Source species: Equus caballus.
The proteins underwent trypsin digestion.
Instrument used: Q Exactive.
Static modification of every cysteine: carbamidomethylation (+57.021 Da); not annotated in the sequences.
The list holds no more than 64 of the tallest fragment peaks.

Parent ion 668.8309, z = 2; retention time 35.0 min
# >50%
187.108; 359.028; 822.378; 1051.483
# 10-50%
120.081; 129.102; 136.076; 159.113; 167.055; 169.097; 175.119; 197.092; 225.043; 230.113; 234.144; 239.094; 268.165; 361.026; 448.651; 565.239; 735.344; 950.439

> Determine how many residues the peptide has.
The peptide is 12 residues long.

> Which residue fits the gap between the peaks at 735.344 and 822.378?
The gap comes to 87.034. The residue that fits is serine (S), residue mass 87.032.

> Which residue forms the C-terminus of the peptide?
Arginine, written R.

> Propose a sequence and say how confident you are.
VSVTQSGLTCQ(deam)R
Probability: 0.98

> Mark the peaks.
{"822.378": "y7", "1051.483": "y9", "187.108": "b2", "735.344": "y6", "268.165": "b3-H2O", "159.113": "a2", "950.439": "y8", "230.113": "TQ internal", "565.239": "y4", "175.119": "y1", "169.097": "b2-H2O"}

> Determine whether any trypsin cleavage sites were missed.
Zero missed sites.